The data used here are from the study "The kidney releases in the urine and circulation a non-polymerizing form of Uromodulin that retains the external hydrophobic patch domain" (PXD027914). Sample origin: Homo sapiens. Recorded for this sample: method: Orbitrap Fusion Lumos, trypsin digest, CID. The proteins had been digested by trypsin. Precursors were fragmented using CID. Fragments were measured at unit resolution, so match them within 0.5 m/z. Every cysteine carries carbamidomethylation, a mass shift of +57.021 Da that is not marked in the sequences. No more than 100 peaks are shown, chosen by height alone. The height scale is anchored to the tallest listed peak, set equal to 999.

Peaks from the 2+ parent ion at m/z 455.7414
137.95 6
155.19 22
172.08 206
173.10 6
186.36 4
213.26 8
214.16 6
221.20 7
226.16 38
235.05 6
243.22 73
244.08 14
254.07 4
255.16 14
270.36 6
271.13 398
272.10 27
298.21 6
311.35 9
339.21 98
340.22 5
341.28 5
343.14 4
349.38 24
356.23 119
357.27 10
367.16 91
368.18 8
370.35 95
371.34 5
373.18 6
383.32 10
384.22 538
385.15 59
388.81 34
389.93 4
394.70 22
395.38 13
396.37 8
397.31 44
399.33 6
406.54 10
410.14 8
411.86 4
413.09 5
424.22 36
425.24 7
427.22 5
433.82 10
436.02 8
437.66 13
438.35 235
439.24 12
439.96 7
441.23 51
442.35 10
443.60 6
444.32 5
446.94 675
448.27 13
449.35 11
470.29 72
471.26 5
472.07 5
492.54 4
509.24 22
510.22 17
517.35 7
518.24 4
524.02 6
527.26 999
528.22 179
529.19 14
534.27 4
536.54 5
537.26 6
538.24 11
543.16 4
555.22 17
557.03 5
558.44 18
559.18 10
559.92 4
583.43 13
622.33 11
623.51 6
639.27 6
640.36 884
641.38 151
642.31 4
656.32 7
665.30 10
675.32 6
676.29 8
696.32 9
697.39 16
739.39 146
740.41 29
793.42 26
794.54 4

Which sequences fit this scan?
GNVLGNTHV (0.99)

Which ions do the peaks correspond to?
527.26 = y(5), 640.36 = y(6), 446.94 = parent-H2O++, 384.22 = b(4), 271.13 = b(3), 172.08 = b(2), 528.22 = y(5) 13C, 641.38 = y(6) 13C, 739.39 = y(7), 356.23 = y(3), 339.21 = y(3)-NH3, 370.35 = y(7)++, 367.16 = b(4)-NH3, 243.22 = a(3), 470.29 = y(4), 385.15 = b(4) 13C, 441.23 = b(5), 397.31 = b(8)++, 424.22 = b(5)-NH3, 740.41 = y(7) 13C, 793.42 = b(8), 155.19 = b(2)-NH3, 509.24 = y(5)-H2O, 442.35 = b(5) 13C, 357.27 = y(3) 13C, 368.18 = b(4)-NH3 13C, 425.24 = b(5)-NH3 13C, 471.26 = y(4) 13C, 794.54 = b(8) 13C